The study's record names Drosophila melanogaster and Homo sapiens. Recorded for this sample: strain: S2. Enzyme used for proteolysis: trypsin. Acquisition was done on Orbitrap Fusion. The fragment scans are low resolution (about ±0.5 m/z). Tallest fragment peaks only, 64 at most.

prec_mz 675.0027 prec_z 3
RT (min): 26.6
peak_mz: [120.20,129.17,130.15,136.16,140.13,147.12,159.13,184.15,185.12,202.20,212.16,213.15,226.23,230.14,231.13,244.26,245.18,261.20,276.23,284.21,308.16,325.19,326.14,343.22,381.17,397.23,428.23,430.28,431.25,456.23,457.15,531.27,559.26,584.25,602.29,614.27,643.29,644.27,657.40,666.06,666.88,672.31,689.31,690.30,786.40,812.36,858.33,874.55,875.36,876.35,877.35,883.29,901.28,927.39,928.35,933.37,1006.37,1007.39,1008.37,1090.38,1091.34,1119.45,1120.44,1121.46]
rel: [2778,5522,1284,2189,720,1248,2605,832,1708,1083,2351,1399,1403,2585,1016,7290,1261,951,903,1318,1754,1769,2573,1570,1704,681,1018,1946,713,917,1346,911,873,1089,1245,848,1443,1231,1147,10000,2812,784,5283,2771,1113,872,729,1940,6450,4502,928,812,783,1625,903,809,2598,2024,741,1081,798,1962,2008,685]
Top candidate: KFPDALNFYDDLSHVNK - secure
Chemical formula: C93H135N23O28 | Calculated monoisotopic mass: 2021.9847 Da | Matched intensity: 23% | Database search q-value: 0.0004 | Observed mass: 2021.986 Da | Order not fixed by the main ion series: K1-F2, P3-A5, D11-L12, S13-V15
Assignments: y1 at 147.12; y2 at 261.20; y5 at 584.25; y7 at 812.36; y8 at 927.39; y9 at 1090.38; y15^2 at 874.55; b2 at 276.23; b5 at 559.26; b6 at 672.31; b7 at 786.40; b8 at 933.37; y1-H2O at 129.17; y3-NH3 at 343.22; a5 at 531.27; imm(F) at 120.20; imm(Y) at 136.16; y8 iso1 at 928.35; y9 iso1 at 1091.34